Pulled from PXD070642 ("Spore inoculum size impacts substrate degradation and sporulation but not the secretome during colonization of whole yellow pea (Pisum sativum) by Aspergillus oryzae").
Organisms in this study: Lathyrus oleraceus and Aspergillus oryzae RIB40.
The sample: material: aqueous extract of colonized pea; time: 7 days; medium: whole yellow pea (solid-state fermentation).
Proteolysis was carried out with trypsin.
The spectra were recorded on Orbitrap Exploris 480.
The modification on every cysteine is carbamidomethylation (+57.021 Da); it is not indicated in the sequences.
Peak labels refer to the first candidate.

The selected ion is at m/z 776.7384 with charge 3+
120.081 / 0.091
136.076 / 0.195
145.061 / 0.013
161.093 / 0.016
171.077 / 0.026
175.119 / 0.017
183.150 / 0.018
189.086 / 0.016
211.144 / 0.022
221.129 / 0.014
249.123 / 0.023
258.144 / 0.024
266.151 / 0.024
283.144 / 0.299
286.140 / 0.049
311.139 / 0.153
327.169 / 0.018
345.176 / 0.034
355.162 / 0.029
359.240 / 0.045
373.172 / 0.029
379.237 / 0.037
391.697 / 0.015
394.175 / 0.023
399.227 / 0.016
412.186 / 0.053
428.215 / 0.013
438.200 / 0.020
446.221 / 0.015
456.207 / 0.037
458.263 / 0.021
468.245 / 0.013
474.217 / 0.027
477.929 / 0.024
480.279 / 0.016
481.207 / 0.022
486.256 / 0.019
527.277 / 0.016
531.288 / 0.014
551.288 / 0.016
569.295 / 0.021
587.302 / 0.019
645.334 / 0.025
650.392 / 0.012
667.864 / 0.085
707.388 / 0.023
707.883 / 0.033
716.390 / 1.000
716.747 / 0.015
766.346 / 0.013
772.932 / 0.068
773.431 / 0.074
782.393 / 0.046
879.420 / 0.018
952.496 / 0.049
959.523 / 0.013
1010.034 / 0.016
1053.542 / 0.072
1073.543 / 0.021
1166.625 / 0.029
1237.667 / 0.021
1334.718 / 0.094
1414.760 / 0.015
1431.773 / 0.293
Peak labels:
175.119	y1
359.240	y3
531.288	y5
266.151	y5++
645.334	y6
782.393	y7
391.697	y7++
952.496	y9
1053.542	y10
527.277	y10++
1166.625	y11
1237.667	y12
1334.718	y13
667.864	y13++
1431.773	y14
716.390	y14++
772.932	y15++
311.139	b2
412.186	b3
1414.760	y14-NH3
707.388	y14-H2O++
707.883	y14-NH3++
394.175	b3-H2O
481.207	b4-H2O
766.346	b7-H2O
879.420	b8-H2O
1073.543	b10-H2O
283.144	a2
161.093	int(TS-CO)
171.077	int(TS-H2O)
183.150	int(IP-CO)
189.086	int(TS)
211.144	int(IP)
221.129	int(FT-CO)
249.123	int(FT)
286.140	int(N[Deamidated]GI)
373.172	int(SN[Deamidated]GI)
379.237	int(IPPA)
399.227	int(N[Deamidated]GII)
480.279	int(PPAIT)
120.081	immonium F
136.076	immonium Y
773.431	y15++ isotope
Best candidate: YFTSN[Deamidated]GIIPPAITGLHNGDALR
Match confidence: 0.90
Modified residues: deamidation on N5; Chemical formula: C105H162N28O32; Monoisotopic mass: 2327.1910 Da; Precursor mass error: +1.0 ppm; Bond coverage: 14 of 21; From protein: DNA, SC005 (AO090005001484, Q2UPW2); Protein positions: 425-446